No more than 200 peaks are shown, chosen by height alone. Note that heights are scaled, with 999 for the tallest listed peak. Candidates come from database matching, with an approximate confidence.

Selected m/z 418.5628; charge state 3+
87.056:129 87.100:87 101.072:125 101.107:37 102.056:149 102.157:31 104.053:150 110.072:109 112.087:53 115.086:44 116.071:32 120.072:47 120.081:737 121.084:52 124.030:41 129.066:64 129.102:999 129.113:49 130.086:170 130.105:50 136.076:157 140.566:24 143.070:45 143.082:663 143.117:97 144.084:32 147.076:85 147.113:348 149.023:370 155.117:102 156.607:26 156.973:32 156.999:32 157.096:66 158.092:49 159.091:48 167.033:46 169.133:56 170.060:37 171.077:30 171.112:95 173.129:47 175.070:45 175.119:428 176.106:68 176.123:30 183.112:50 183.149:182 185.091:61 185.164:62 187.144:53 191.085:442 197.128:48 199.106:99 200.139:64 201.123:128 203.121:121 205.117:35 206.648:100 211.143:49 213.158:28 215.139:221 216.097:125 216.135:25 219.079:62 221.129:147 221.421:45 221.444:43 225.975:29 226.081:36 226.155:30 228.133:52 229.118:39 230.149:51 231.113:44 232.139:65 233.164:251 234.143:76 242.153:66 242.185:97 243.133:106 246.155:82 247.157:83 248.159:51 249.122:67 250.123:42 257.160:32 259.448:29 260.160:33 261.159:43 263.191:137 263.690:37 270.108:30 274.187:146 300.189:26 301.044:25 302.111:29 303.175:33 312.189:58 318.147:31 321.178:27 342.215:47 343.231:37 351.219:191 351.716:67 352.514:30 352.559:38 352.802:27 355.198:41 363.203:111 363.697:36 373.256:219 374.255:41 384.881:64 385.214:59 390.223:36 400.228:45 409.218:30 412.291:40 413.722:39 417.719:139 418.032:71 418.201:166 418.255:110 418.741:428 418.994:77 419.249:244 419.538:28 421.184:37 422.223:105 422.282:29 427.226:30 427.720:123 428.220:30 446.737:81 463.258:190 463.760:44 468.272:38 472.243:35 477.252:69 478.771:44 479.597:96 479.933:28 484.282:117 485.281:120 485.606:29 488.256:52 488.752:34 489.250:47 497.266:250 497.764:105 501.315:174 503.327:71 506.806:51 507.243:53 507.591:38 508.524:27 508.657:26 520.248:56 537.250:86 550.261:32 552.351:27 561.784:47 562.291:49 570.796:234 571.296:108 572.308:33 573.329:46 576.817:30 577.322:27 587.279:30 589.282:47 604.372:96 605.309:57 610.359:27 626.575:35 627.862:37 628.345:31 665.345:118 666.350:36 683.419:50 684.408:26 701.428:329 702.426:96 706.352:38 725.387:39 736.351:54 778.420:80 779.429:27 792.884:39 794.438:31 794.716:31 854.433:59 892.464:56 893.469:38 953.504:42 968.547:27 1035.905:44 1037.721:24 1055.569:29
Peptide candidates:
* LFTNLKDTSSK | 99%
Mods: none | Elemental formula: C55H92N14O19 | Calculated mass: 1252.6663 Da | Error: +0.2 ppm | Share of listed intensity explained: 25% | Backbone bonds with an ion: 10 of 10 | From protein: Cyclin-G-associated kinase (GAK, O14976) | Precursor neutral mass: 1252.667 Da | Order not fixed by the main ion series: none
Peak labels: y1-H2O = 129.102, immonium F = 120.081, y1 = 147.113, a2 = 233.164, y9 2+ = 497.266, y10 2+ = 570.796, y1-NH3 = 130.086, immonium N = 87.056, y6 = 665.345, y10 2+ M+1 = 571.296, y9 2+ M+1 = 497.764, y4 = 422.223, y5 = 537.250, y8 2+ = 446.737, y7 = 778.420, y2 = 234.143, y8 = 892.464, immonium F M+1 = 121.084, y9-H2O 2+ = 488.256, y1-H2O M+1 = 130.105, y10-NH3 2+ = 562.291, y10-H2O 2+ = 561.784, b2 = 261.159, y8 M+1 = 893.469, immonium K = 101.107, y6 M+1 = 666.350, b5-NH3 = 572.308, y7 M+1 = 779.429, y3 = 321.178, y2-H2O = 216.135
Likely also present: IKTPIPTSLRK (3+), giving b2 = 242.185, b3 = 343.231, y4 = 503.327, y5 = 604.372, y6 = 701.428

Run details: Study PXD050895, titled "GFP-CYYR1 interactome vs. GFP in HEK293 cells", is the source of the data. Material from Homo sapiens was analysed. Digestion was done with trypsin. The instrument was Q Exactive HF-X, and the fragmentation method was HCD.